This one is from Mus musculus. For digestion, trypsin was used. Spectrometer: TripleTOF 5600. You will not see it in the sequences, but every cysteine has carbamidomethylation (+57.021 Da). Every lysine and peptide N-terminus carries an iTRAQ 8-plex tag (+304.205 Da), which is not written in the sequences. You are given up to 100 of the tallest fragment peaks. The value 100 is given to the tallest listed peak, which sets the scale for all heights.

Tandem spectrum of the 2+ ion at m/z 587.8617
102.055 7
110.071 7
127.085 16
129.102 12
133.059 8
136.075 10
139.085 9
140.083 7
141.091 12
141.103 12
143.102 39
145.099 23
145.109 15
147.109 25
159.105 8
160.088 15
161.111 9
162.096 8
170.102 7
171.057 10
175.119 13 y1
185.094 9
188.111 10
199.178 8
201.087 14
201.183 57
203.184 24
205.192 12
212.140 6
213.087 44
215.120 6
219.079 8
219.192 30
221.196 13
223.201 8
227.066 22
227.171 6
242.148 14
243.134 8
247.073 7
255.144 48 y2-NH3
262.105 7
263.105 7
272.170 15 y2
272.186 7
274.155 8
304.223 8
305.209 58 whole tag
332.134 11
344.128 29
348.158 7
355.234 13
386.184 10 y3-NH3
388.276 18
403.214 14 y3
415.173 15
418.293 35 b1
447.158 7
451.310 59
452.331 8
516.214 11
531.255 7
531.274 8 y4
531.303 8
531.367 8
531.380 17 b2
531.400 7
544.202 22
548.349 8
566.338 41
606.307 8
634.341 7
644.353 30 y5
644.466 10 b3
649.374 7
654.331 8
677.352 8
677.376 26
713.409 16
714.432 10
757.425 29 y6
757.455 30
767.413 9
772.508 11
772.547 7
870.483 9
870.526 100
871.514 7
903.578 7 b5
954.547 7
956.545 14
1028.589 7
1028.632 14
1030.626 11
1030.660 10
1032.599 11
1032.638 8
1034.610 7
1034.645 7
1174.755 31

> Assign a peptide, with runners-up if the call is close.
LILQMPR (90%); else LIIQMPR (5%)
The I/L forms fit the peaks equally well.

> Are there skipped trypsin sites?
There are none.

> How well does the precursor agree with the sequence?
The mass error is -10.4 ppm, as the calculated m/z is 587.8678.